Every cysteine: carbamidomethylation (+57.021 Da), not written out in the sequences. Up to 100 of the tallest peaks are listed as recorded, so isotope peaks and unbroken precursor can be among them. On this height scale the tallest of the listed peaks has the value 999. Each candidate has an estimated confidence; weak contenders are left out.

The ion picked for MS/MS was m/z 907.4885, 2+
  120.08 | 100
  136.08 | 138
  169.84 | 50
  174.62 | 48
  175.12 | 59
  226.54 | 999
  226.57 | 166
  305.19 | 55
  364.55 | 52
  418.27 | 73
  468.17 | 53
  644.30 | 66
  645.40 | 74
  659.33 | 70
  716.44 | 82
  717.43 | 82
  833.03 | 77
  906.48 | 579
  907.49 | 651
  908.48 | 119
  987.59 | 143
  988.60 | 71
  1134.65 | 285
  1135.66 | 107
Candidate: YGTGTTVFSALAGGLLTGK, probability 0.90
Chemical formula: C82H132N20O26 | Mass error: +0.2 ppm | Backbone bonds with an ion: 6 of 18 | Protein: NADP-dependent oxidoreductase domain-containing protein (FOMPIDRAFT_124742, S8E9J9) | Precursor neutral mass: 1812.962 Da | Residues whose order the peaks leave open: Y1-V7, S9-L11, G13-L15, T17-K19
Peak identities: F immonium (120.08), Y immonium (136.08), y3 (305.19), y4 (418.27), y7 (645.40), y8 (716.44), y11 (987.59), y12 (1134.65), y12 M+1 (1135.66)

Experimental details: This sample is of Fomitopsis pinicola origin. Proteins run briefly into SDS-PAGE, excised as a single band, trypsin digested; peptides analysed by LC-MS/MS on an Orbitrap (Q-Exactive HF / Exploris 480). The digestion used trypsin. Instrument = Orbitrap Exploris 480.